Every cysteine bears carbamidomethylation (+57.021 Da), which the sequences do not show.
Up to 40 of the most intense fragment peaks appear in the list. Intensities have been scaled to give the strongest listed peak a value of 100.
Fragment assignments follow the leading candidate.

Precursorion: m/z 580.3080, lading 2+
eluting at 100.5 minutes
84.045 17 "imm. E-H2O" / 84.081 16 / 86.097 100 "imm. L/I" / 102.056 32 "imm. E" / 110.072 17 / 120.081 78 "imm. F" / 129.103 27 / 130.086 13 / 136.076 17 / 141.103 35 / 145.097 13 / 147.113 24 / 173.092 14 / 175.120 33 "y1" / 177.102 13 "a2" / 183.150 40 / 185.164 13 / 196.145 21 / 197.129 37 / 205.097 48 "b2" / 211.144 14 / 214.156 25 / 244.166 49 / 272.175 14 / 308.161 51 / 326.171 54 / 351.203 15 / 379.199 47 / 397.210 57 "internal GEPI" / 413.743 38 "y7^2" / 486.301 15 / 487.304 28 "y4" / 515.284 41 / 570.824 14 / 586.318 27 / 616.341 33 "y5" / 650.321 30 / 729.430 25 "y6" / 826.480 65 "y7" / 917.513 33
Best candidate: FGEPIEQALR (99%)
Formula: C52H82N14O16
Precursor error: -1.6 ppm
Backbone bonds with an ion: 6 of 9
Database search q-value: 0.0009
Protein match: Hypoxia up-regulated protein 1 (CELE_T24H7.2, Q22758)
Residues: 348-357
Taxon: Caenorhabditis elegans

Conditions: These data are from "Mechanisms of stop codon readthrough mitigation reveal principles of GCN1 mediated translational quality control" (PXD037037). Species listed for the study: Caenorhabditis elegans and Homo sapiens. Cleavage enzyme: trypsin. MS/MS on Q Exactive HF, fragmentation by HCD.